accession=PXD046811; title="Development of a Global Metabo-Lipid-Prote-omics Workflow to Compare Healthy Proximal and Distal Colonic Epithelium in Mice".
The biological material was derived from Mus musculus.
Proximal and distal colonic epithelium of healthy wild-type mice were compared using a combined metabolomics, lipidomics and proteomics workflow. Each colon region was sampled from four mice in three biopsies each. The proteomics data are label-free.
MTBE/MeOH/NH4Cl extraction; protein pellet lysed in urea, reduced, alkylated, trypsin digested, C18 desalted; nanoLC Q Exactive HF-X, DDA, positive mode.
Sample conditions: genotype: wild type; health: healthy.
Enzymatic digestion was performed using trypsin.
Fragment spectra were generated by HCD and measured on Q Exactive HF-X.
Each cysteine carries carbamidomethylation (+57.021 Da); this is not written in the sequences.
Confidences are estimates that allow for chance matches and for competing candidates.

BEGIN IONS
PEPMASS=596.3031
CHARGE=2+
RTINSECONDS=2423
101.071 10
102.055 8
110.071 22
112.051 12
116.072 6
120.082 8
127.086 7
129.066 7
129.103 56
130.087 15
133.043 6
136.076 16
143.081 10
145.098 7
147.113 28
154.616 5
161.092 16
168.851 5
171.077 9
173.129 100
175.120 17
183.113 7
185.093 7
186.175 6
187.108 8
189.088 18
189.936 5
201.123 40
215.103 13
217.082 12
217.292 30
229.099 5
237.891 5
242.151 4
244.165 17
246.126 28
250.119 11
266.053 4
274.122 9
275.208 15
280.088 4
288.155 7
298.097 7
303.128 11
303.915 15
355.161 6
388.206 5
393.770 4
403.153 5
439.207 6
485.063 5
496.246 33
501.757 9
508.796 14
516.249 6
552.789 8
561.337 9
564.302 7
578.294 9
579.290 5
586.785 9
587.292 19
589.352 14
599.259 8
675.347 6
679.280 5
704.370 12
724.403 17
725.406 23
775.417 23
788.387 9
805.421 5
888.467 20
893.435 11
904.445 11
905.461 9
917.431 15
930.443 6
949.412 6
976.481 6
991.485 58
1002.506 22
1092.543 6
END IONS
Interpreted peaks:
mz,ion
147.113,y1 +K
275.208,y2 +K
589.352,y4 +WQ
704.370,y5 +D
775.417,y6 +A
388.206,y6²⁺
904.445,y7 +E
991.485,y8 +S
496.246,y8²⁺
552.789,y9²⁺ +L
201.123,b2 +SL
288.155,b3 +S
129.103,y1-H2O
130.087,y1-NH3
183.113,b2-H2O
173.129,a2
587.292,parent-H2O²⁺
101.071,imm Q
102.055,imm E
Likeliest peptide: SLSEADWQKK
Reliability: 99%
Calculated monoisotopic mass: 1190.5932 Da; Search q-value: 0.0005; Species: Mus musculus; Observed mass: 1190.592 Da; Order taken from the database: W7-Q8